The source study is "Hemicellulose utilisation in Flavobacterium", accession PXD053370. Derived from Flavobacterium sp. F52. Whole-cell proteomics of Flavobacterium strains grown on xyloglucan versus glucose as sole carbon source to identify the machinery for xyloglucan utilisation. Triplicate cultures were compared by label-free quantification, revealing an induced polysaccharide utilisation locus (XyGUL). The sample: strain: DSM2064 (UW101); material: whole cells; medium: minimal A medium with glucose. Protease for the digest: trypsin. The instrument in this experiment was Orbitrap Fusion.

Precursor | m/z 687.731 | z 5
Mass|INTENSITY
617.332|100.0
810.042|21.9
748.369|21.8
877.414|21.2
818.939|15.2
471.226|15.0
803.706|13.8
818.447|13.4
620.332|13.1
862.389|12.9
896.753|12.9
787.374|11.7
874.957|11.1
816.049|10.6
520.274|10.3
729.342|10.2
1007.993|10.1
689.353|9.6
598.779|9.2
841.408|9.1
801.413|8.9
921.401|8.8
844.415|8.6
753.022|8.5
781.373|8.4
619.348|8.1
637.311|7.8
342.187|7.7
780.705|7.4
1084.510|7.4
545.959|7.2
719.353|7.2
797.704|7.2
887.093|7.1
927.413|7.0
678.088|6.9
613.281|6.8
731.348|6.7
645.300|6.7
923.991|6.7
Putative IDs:
1) KEGFNSEEASEVIHKEIEEATSLEMPMLEK (90%)
PTMs: none
Calculated mass: 3433.6269 Da
Order taken from the database: K1-E8, A9-I13, H14-E19, T21-L23, M27-K30
Annotation:
520.274 → y4
617.332 → y5
748.369 → y6
877.414 → y7
1007.993 → y17^2+
921.401 → b8
729.342 → b19^3+
753.022 → b20^3+
731.348 → y6-17
645.300 → b6-18
1084.510 → b19-18^2+
471.226 → int(LEMP)